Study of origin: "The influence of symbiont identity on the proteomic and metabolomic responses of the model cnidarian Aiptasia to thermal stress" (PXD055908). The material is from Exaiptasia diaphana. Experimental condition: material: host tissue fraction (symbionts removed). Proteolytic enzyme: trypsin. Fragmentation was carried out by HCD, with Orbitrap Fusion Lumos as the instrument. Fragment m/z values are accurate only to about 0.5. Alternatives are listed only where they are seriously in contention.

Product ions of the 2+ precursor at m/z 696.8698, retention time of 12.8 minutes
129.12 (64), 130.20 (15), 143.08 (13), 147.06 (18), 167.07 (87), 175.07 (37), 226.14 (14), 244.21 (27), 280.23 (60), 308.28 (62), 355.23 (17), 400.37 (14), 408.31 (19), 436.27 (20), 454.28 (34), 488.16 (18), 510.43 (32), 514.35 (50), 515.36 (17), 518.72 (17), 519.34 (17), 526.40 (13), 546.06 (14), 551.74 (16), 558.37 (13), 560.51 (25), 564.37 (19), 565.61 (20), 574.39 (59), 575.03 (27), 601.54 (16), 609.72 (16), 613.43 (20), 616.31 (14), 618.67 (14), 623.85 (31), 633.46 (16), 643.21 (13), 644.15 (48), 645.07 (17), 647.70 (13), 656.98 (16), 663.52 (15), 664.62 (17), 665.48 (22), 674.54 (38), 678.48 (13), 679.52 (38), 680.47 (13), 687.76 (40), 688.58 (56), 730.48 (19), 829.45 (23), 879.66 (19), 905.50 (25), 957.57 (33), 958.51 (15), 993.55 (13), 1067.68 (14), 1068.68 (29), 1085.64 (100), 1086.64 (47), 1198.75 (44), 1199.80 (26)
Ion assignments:
175.07 y1 +R
400.37 y3 +PK
514.35 y4 +N
730.48 y6 +TD
829.45 y7 +V
957.57 y8 +Q
1085.64 y9 +Q
1198.75 y10 +L
308.28 b2 +H(+57.02)L
436.27 b3 +Q
564.37 b4 +Q
663.52 b5 +V
993.55 b8 +TDN
546.06 b9++ +P
167.07 a1
280.23 a2
408.31 a3
687.76 p-H2O++
515.36 y4 13C
958.51 y8 13C
1086.64 y9 13C
1199.80 y10 13C
Proposed sequence: H(+57.02)LQQVTDNPKR
Confidence: 0.80
Alternative assignments: (+57.02)-HLQQVTDNPKR (0.10)
Protein: Uncharacterized protein (A0A913YK56) | Measured neutral mass: 1391.725 Da